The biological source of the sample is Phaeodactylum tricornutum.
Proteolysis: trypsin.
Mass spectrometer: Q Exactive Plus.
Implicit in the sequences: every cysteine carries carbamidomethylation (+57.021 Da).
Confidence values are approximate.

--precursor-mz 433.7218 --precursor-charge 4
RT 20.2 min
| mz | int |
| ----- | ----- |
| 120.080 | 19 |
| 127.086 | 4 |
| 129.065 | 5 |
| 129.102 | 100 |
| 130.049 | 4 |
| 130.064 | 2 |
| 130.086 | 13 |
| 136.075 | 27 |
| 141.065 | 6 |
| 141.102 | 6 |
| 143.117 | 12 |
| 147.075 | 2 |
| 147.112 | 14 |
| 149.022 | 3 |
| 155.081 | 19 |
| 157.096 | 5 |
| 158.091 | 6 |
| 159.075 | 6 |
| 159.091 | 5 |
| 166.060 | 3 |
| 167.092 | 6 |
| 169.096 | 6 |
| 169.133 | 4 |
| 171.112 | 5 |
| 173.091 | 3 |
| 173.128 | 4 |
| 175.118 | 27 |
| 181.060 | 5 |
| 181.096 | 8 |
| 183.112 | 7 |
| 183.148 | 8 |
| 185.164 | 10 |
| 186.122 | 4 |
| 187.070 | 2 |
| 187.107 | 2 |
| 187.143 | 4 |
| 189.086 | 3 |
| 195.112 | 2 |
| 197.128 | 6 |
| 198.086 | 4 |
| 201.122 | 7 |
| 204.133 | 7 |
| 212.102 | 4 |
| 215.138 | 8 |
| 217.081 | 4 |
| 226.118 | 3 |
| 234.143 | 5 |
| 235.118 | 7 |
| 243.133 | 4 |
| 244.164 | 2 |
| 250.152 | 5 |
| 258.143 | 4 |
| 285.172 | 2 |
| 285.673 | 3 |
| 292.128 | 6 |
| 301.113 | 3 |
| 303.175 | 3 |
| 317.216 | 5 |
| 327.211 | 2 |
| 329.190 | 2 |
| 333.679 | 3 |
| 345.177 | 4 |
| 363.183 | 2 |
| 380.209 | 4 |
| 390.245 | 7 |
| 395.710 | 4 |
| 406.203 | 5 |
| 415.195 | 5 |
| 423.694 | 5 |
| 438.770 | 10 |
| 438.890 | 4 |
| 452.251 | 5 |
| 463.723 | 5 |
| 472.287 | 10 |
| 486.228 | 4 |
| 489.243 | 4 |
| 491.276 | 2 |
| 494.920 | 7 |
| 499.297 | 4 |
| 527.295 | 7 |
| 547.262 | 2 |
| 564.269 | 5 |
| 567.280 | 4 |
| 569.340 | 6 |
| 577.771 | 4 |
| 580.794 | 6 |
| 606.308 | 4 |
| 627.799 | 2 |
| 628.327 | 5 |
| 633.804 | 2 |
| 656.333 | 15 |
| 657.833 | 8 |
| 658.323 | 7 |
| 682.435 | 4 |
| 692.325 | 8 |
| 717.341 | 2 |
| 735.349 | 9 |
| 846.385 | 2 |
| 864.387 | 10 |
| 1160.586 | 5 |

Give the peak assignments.
147.11  y(1) +K
234.14  y(2) +S
363.18  y(3) +E
491.28  y(4) +K
606.31  y(5) +D
735.35  y(6) +E
864.39  y(7) +E
489.24  y(8)^2 +I
171.11  b(2) +GL
327.21  b(3) +R
527.30  b(5) +EA
656.33  b(6) +E
129.10  y(1)-H2O
130.09  y(1)-NH3
345.18  y(3)-H2O
173.09  y(3)-H2O^2
717.34  y(6)-H2O
846.39  y(7)-H2O
423.69  y(7)-H2O^2
143.12  a(2)
499.30  a(5)

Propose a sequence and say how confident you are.
  GLREAEVIEEDKESK | 0.90

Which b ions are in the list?
b2, b3, b5 and b6.